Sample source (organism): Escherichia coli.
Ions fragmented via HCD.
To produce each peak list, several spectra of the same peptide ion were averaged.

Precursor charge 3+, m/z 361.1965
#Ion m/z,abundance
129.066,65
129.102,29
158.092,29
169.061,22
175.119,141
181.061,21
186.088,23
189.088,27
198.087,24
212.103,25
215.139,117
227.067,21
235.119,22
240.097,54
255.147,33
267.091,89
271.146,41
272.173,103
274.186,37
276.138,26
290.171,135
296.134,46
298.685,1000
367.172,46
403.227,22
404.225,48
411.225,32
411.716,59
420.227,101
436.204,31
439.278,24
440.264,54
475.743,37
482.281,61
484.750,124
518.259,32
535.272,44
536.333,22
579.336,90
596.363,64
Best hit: LEQDPARPR
ID confidence: near certain, 99%
Other candidates: none close
Modifications: none; Bond coverage: 5 of 8; Order not fixed by the main ion series: Q3-D4, P5-R7
Labelled peaks:
175.119	y1 +R
272.173	y2 +P
596.363	y5 +PAR
298.685	y5^2
420.227	y7^2 +QD
484.750	y8^2 +E
158.092	y1-17
255.147	y2-17
482.281	y4-17
579.336	y5-17
290.171	y5-17^2
411.225	y7-18^2
411.716	y7-17^2
475.743	y8-18^2
215.139	a2